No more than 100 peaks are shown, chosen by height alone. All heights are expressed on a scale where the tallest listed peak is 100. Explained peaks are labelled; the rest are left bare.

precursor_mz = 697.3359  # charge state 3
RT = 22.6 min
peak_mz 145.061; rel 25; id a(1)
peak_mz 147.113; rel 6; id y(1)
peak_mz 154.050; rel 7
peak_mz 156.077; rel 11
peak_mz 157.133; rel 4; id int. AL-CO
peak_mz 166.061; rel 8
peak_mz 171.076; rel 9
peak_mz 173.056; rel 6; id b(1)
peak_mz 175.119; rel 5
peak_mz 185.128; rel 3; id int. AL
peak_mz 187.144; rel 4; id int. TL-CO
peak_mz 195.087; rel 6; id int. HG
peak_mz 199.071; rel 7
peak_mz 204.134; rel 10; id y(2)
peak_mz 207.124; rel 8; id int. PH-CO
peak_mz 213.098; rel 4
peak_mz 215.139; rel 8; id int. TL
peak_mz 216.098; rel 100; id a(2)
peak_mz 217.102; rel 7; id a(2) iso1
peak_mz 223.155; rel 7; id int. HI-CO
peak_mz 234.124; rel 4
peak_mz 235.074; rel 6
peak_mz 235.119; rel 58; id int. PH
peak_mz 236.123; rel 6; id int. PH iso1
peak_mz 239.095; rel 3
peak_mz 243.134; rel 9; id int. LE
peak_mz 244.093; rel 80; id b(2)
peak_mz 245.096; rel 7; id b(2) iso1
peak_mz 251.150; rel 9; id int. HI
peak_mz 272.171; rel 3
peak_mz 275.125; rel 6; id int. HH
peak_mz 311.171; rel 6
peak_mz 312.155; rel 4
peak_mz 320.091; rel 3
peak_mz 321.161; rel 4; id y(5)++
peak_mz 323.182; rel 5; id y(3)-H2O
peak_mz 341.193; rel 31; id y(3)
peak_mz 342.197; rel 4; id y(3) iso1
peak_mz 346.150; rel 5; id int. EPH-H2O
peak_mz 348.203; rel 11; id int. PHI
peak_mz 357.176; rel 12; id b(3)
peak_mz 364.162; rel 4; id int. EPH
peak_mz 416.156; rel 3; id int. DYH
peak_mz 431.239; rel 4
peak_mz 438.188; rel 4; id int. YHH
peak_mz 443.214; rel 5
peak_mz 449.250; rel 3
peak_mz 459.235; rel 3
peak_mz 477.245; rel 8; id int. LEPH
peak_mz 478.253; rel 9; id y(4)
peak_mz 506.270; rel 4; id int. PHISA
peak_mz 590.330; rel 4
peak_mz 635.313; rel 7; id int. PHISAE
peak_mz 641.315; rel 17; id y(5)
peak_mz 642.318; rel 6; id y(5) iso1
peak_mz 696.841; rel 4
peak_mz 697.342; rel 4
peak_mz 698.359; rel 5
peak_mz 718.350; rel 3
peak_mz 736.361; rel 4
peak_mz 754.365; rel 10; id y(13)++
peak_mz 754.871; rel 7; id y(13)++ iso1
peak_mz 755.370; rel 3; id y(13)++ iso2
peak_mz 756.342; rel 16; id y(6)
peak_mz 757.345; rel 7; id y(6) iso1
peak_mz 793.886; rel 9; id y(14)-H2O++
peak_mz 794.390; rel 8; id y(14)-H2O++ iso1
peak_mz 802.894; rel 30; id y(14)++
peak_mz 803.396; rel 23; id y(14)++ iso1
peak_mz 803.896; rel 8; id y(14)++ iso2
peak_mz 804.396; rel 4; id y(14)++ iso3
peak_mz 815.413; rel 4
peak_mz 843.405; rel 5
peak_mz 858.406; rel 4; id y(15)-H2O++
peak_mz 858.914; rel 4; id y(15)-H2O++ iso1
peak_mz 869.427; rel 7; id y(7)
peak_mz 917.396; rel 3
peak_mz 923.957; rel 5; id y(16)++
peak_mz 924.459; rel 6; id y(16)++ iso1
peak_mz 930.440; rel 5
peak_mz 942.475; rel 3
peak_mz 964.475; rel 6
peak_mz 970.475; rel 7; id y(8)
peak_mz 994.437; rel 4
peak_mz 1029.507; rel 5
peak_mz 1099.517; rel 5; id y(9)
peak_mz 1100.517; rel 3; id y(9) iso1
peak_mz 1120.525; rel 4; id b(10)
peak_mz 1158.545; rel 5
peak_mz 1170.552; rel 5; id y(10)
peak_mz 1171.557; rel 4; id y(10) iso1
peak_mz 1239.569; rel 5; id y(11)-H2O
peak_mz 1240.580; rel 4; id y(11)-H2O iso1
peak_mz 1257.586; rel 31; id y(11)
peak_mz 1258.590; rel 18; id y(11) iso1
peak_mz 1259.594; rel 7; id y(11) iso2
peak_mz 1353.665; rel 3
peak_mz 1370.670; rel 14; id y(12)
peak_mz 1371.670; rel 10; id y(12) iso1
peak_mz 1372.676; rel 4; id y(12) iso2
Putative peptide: (cam)-DALEPHISAETLDYHHGK
Chance of being right: 0.85
Close rivals: none
PTMs: carbamidomethylation on the N-terminus | Chemical formula: C91H136N26O31 | Theoretical neutral mass: 2088.9865 Da | Precursor error: -0.3 ppm | Matched intensity: 83% | Protein match: Superoxide dismutase (sodB, B6ENP9) | Protein positions: 13-30 | Precursor neutral mass: 2088.986 Da | Order not fixed by the main ion series: none

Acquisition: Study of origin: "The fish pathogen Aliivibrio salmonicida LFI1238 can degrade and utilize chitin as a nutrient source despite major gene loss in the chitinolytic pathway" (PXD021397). Organism(s): Aliivibrio salmonicida LFI1238. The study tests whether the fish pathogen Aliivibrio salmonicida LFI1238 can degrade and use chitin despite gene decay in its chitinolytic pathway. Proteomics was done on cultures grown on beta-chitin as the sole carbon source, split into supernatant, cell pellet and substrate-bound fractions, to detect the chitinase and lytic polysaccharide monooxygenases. Protein digestion was performed with trypsin. Instrument used: Q Exactive. Fragmentation used: HCD.